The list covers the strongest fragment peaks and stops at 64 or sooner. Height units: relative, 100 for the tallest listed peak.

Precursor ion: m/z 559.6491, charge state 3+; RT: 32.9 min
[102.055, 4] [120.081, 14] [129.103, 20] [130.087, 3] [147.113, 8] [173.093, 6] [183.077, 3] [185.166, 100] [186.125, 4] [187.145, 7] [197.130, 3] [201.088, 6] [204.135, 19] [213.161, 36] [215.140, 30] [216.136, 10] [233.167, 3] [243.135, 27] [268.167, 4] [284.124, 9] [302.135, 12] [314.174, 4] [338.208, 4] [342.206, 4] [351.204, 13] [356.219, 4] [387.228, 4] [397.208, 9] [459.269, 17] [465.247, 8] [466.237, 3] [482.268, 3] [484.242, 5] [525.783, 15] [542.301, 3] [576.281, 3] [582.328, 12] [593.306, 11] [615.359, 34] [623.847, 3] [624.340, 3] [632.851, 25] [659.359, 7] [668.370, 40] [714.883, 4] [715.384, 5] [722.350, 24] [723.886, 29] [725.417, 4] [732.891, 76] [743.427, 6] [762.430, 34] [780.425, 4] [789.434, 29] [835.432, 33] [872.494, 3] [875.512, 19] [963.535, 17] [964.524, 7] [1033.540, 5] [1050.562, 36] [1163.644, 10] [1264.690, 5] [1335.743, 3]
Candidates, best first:
- VLEATLSKIEQNFGK 0.99
PTMs: none
Chemical formula: C75H125N19O24
Calculated monoisotopic mass: 1675.9145 Da
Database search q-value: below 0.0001
Order taken from the database: none
What each peak is: y1 (147.113), y2 (204.135), y3 (351.204), y4 (465.247), y5 (593.306), y6 (722.350), y7 (835.432), y8 (963.535), y8^2 (482.268), y9 (1050.562), y9^2 (525.783), y10 (1163.644), y10^2 (582.328), y11 (1264.690), y11^2 (632.851), y12 (1335.743), y12^2 (668.370), y13^2 (732.891), y14^2 (789.434), b2 (213.161), b3 (342.206), y1-H2O (129.103), y1-NH3 (130.087), y2-H2O (186.125), y5-NH3 (576.281), y9-NH3 (1033.540), y11-H2O^2 (623.847), y11-NH3^2 (624.340), y12-H2O^2 (659.359), y13-H2O^2 (723.886), y14-H2O^2 (780.425), a2 (185.166), internal-AT (173.093), internal-EA-H2O (183.077), internal-TL-CO (187.145), internal-TL-H2O (197.130), internal-EA (201.088), internal-TL (215.140), internal-SK (216.136), internal-EAT-H2O (284.124), internal-EAT (302.135), internal-LEA (314.174), imm E (102.055), imm F (120.081)
Looks chimeric with: EIIFGVGGGIR (2+, m/z 559.32): b2 (243.135), b3 (356.219), y5 (459.269), y7 (615.359), y8 (762.430), y9 (875.512)

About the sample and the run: This sample is of Desulfofundulus sp. TPOSR origin. Conditions of this sample: strain: TPOSR (DSM 110707); genome: GCF_011393055.1; material: cells; treatment: lactate (20 mM) as electron donor; time: mid-exponential phase. The digesting enzyme was trypsin. Fragment spectra were generated by HCD and measured on Orbitrap Exploris 480.